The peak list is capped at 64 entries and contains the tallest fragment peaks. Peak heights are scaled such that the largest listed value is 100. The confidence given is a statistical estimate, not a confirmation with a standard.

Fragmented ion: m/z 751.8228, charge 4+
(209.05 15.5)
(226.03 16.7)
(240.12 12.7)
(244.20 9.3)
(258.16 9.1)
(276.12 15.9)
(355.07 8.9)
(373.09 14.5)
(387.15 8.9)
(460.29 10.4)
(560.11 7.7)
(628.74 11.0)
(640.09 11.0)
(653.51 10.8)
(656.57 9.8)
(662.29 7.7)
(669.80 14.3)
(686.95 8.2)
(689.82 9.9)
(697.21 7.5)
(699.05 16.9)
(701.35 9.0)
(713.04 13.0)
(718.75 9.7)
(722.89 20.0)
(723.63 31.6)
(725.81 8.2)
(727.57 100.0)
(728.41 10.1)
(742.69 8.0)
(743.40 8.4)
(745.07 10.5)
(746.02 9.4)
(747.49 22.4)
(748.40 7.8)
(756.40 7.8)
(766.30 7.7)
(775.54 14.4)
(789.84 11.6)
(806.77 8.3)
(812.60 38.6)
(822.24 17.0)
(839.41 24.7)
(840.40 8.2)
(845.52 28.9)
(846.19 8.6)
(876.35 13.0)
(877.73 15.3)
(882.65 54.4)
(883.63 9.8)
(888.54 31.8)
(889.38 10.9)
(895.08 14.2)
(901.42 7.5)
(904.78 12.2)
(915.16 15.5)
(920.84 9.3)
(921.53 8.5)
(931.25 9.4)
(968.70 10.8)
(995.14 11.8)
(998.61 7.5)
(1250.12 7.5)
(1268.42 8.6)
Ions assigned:
y2 +EK: 276.12
y5 +EKE: 662.29
y7^2+ +EK: 460.29
y10^2+ +KEE: 653.51
y12^2+ +ED: 775.54
y13^2+ +K: 839.41
y13^3+: 560.11
y15^2+ +EE: 968.70
y16^3+ +A: 669.80
b2 +DK: 244.20
b3 +E: 373.09
b8: 998.61
y2-18: 258.16
y3-18: 387.15
y7-18: 901.42
y12-18^2+: 766.30
y20-98^3+: 812.60
y22-98^3+: 888.54
b2-18: 226.03
b3-18: 355.07
prec-98^4+: 727.57
prec-18^4+: 747.49
Peptide call: DKEVS(+79.97)DDEAEEKEDKEEEKEKEEK
Chance of being right: 0.99
Monoisotopic mass: 3003.2605 Da
Precursor mass error: +0.5 ppm
Explained intensity: 43%
Precursor neutral mass: 3003.262 Da
Order not shown by the fragments: D1-K2, V4-E8, E13-D14, K15-E17, E18-K19, E20-E22, E23-K24

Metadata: Sample species: Homo sapiens. What were the spectra measured on? Orbitrap Fusion. Low-resolution MS/MS; allow 0.5 m/z on fragment masses.